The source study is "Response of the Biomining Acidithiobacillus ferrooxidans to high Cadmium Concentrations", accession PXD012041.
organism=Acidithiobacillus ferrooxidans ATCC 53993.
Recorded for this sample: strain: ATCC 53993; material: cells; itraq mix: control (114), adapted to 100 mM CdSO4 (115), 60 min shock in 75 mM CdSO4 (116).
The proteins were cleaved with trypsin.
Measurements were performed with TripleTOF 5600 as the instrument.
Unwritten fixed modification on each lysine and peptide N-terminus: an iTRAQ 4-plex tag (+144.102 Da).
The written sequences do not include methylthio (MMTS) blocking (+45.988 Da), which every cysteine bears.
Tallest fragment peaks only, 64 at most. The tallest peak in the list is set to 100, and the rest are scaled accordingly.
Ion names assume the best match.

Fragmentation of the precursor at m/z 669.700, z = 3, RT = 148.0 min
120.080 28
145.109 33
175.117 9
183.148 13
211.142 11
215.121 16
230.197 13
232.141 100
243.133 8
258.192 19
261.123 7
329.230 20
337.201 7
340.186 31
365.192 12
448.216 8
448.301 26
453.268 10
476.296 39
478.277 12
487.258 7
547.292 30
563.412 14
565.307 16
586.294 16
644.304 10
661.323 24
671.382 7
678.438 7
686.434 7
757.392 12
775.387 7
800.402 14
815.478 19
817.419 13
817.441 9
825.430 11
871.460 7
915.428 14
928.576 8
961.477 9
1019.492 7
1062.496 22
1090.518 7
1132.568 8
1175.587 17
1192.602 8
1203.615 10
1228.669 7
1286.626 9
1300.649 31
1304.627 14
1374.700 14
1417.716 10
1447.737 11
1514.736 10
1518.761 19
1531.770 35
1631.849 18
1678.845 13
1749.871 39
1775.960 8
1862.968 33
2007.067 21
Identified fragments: y2 = 232.141; y15 = 1749.871; b3 = 476.296; y13 = 1531.770; cleaved tag = 145.109; internal PLE = 340.186; y5 = 547.292; imm. F = 120.080; a3 = 448.301; y6 = 661.323; y9-NH3 = 1062.496; prec = 2007.067; b2 = 329.230; b6 = 815.478; b1 = 258.192; y10-NH3 = 1175.587; y7-NH3 = 800.402; y11-NH3 = 1304.627; y8-NH3 = 915.428; y7 = 817.419; a1 = 230.197; internal PL-CO = 183.148; y14 = 1678.845; y13-H2O 2+ = 757.392; internal PL = 211.142; internal PLEL = 453.268; y12-NH3 = 1417.716; y6-NH3 = 644.304; y13-NH3 = 1514.736; y1 = 175.117; b14 = 1775.960; internal LE = 243.133; y10 = 1192.602; b7 = 928.576; y4 = 448.216; b5 = 686.434
Top candidate: IAFPLELFDRNVTDGR - 0.99
Mods: only the fixed ones | Chemical formula: C88[13C]3H143N24[15N]O26 | Intensity explained: 68% | Backbone bonds with an ion: 12 of 15 | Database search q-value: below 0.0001 | Source protein: Ribulose bisphosphate carboxylase (DN052_15030, A0A2W1KBX3) | Protein's organism: Acidithiobacillus ferrooxidans | Observed mass: 2006.078 Da